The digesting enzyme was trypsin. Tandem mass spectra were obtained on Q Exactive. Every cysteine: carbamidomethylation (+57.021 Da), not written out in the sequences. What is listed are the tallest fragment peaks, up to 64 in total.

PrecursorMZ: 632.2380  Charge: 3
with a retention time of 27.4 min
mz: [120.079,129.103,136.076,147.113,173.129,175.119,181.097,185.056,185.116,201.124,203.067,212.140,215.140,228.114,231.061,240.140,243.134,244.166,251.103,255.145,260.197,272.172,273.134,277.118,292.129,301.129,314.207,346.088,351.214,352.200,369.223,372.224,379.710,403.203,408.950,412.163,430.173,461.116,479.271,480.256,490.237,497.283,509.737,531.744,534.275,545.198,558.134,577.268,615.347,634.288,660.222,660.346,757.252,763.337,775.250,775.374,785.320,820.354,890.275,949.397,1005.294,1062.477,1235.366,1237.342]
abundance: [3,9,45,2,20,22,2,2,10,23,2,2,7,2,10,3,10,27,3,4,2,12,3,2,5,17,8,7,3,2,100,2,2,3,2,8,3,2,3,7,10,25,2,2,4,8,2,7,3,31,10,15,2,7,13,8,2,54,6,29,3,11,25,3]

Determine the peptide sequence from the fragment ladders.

A neutral mass of 1893.692 Da follows from the precursor at m/z 632.2380 with charge 3+.

y series, read from the C-terminus, starting from water plus a proton (19.018):
y1 175.119: +156.101 = R
y2 272.172: +97.053 = P
y3 369.223: +97.051 = P
y4 497.283: +128.060 = Q
y5 660.346: +163.063 = Y
y6 775.374: +115.028 = D
Interval from the last y ion to the full peptide (MH+): 1119.33 = residues not identified by this step

b ladder, read from the N-terminal end, beginning with a proton (1.007):
b2 301.129: +300.122 = a mass that would fit H + Y, or N + W
b3 430.173: +129.044 = E
b4 545.198: +115.025 = D
b5 660.222: +115.024 = D
b6 775.250: +115.028 = D
b7 890.275: +115.025 = D
b8 1005.294: +115.019 = D
b10 1235.366: +230.072 = a mass that would fit D + D, or E + T

The complement of y 775.374 lies 115.04 from b 1005.294: D

These singly charged ions give only part of the sequence: [300.122 Da]EDDDDDDDYQPPR.

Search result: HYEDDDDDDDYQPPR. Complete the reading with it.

The gap of 300.122 is HY, calculated 300.122.
Whole peptide: calculated 1893.693 Da, measured 1893.692.

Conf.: 0.99
Identified fragments:
136.08 imm. Y
175.12 y1
185.12 y3(2+)
203.07 DD-28 internal
231.06 DD internal
255.15 y2-17
272.17 y2
273.13 a2
292.13 YQ internal
301.13 b2
346.09 DDD internal
351.21 y3-18
352.20 y3-17
369.22 y3
412.16 b3-18
430.17 b3
461.12 DDDD internal
479.27 y4-18
480.26 y4-17
497.28 y4
545.20 b4
660.22 b5
660.35 y5
757.25 b6-18
775.25 b6
775.37 y6
890.28 b7
1005.29 b8
1235.37 b10